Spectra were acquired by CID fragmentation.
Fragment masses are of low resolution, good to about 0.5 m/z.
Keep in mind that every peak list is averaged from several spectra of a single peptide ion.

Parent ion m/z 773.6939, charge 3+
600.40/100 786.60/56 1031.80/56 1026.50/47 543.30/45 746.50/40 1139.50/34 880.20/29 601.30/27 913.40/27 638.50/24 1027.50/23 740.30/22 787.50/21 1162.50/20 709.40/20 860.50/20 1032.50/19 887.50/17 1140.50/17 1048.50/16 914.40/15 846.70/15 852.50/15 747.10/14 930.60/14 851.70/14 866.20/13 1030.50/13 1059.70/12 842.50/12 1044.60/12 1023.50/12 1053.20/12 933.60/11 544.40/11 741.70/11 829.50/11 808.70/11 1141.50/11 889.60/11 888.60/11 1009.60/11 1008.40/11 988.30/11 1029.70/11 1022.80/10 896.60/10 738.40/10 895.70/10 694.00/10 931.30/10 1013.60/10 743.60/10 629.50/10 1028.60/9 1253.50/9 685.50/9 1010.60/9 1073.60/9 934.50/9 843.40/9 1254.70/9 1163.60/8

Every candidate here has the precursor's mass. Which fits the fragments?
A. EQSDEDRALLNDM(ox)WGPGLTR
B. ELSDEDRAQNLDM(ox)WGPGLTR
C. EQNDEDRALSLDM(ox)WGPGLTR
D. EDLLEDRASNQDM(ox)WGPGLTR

The answer is A. The b and y ions that match come to 18 for A, 11 for B, 12 for C and 10 for D.

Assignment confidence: high, 99%
Peak identities: 543.30 (y5), 544.40 (y5 isotope), 600.40 (y6), 601.30 (y6 isotope), 638.50 (y11^2), 694.00 (b12^2), 786.60 (y7), 787.50 (y7 isotope), 808.70 (y14^2), 860.50 (b14^2 or b7), 866.20 (y15^2), 913.40 (b8-H2O), 914.40 (b8-H2O isotope), 930.60 (y16^2), 931.30 (b8), 933.60 (y8), 934.50 (y8 isotope), 988.30 (y17^2), 1022.80 (b18^2 or y18-H2O^2), 1026.50 (b9-H2O), 1027.50 (b9-H2O isotope), 1030.50 (y9-H2O), 1031.80 (y18^2), 1044.60 (b9), 1048.50 (y9), 1162.50 (y10), 1163.60 (y10 isotope)